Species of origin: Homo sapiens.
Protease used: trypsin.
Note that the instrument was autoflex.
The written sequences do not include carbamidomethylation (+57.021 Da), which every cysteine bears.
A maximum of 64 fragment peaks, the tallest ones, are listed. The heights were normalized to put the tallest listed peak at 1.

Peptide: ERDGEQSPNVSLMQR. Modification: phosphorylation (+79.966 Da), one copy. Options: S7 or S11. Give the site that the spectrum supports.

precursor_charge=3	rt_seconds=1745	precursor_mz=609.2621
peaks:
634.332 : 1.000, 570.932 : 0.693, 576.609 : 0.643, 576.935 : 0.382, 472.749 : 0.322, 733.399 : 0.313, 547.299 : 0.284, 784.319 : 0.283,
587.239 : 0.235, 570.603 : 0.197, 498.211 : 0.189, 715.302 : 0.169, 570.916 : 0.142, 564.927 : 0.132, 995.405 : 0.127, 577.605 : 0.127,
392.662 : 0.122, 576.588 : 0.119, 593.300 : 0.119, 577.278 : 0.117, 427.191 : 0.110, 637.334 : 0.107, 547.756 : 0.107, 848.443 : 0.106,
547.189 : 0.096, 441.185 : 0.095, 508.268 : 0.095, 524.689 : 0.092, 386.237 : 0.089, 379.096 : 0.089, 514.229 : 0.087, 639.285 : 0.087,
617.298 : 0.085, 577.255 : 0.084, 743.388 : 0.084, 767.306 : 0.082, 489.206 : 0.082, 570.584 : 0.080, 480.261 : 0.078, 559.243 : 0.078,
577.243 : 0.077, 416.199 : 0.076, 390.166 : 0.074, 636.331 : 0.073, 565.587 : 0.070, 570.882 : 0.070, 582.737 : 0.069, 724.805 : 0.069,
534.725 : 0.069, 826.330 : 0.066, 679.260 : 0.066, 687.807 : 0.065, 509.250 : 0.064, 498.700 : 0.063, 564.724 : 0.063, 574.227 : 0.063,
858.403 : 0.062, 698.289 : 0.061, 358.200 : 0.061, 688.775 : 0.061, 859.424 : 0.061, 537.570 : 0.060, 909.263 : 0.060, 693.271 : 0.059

Site: S7. Peptide: ERDGEQS(+79.97)PNVSLMQR. For y(8)++ at 472.749, y(5) at 634.332 and y(6) at 733.399, S7 gives a match and placement on S11 gives none.

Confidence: very high
Fragment ions:
547.299  y(4)
634.332  y(5)
733.399  y(6)
472.749  y(8)++
587.239  b(5)
715.302  b(6)
826.330  b(14)++
617.298  y(5)-NH3
358.200  y(6)-H2O++
784.319  b(7)-H3PO4
392.662  b(7)-H3PO4++
441.185  b(8)-H3PO4++
995.405  b(9)-H3PO4
498.211  b(9)-H3PO4++
559.243  a(5)
576.609  p-H3PO4+++